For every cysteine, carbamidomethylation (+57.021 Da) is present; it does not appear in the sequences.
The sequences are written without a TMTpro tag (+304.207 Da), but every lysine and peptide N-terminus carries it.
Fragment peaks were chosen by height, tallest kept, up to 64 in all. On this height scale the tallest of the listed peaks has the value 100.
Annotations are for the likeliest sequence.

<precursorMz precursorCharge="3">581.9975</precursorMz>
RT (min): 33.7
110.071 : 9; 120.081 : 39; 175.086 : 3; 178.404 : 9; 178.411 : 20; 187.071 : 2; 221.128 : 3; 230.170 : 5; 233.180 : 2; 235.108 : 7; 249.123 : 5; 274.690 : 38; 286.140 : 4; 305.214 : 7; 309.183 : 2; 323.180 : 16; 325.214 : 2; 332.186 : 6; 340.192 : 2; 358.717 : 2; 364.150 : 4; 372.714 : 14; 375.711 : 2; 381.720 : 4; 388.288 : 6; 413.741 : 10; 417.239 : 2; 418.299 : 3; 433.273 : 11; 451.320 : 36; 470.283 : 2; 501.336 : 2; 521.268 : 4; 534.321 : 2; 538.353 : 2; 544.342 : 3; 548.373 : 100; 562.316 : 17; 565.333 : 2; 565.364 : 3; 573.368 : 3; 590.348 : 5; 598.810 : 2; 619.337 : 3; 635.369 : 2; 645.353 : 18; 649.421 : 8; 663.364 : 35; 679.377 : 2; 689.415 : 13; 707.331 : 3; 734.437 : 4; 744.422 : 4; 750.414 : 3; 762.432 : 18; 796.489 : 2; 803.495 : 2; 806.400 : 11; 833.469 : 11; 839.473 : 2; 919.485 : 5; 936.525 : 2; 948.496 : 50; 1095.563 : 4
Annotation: 451.320: y1 +K; 548.373: y2 +P; 274.690: y2^2; 649.421: y3 +T; 325.214: y3^2; 796.489: y4 +F; 433.273: b1 +Q; 562.316: b2 +E; 663.364: b3 +T; 762.432: b4 +V; 833.469: b5 +A; 948.496: b6 +D; 1095.563: b7 +F; 645.353: b3-H2O; 744.422: b4-H2O; 534.321: a2; 635.369: a3; 734.437: a4; 187.071: int(AD); 221.128: int(FT-CO); 249.123: int(FT); 286.140: int(VAD); 364.150: int(DFT); 120.081: Imm-F; 305.214: tag ion
Match: QETVADFTPK
Confidence in the match: high, 99%
Also possible: nothing close
Modified residues: only the fixed ones | Chemical formula: C66[13C]14H128N14[15N]4O24 | Calculated mass: 1742.9700 Da | Error: +0.4 ppm | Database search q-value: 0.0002 | Protein match: Pre-mRNA-processing factor 40 homolog A (PRPF40A, O75400) | Residues: 366-375 | Species: Homo sapiens | Order not shown by the fragments: none

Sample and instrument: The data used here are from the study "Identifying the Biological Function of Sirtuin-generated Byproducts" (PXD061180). The sample analysed here came from Homo sapiens. The study asks whether O-acetyl-ADP-ribose, a byproduct of sirtuin deacetylation, and related metabolites bind proteins. HCT116 cell lysates were treated with water or each metabolite, heated over a temperature gradient, and the soluble proteome was quantified in one TMTpro multiplex using a proteome integral solubility (PISA) assay. The runs are basic reversed-phase fractions of that single multiplex. Proteins were digested with trypsin. Mass spectrometer: Orbitrap Fusion Lumos. Fragmentation method: HCD.